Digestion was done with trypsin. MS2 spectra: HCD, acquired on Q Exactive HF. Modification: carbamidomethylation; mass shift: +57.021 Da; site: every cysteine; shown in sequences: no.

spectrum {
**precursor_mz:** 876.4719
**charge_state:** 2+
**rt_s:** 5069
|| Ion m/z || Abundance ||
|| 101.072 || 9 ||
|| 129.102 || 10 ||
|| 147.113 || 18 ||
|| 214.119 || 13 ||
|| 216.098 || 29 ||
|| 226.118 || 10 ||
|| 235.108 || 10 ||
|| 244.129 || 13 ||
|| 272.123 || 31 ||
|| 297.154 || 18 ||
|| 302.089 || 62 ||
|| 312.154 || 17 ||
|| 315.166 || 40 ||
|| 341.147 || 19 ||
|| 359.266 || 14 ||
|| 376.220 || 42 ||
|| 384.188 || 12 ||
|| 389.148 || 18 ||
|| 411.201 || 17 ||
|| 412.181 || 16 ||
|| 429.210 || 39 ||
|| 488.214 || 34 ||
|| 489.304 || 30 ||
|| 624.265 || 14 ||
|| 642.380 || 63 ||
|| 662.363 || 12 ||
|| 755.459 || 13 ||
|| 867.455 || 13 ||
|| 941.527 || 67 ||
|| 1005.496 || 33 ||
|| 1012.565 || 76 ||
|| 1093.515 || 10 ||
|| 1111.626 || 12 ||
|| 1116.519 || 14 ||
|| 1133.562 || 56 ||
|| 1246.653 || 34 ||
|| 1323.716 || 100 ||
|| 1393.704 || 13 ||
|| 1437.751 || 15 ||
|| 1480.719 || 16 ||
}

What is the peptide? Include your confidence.
1. QSVNPDVAGEIPADLVK	fairly confident, 90%

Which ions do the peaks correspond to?
101.072 a1+
129.102 y1-H2O+
147.113 y1+
214.119 int(VN)
216.098 b2+
297.154 b3-H2O+
312.154 int(PDV)
315.166 b3+
359.266 y3+
411.201 b4-H2O+
412.181 b4-NH3+
429.210 b4+
624.265 b6-NH3+
642.380 y6+
662.363 y13++
755.459 y7+
867.455 p-H2O++
941.527 y9+
1012.565 y10+
1093.515 b11-NH3+
1111.626 y11+
1323.716 y13+
1437.751 y14+

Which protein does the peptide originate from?
Flagellar secretion chaperone FliS (BSQ49_10755, A0A3Q8CAB4, Liquorilactobacillus hordei), residues 68 to 84.

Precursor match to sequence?
We calculate m/z 876.4623, so the error is +10.9 ppm.

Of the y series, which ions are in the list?
y1, y3, y6, y7, y9, y10, y11, y13 and y14.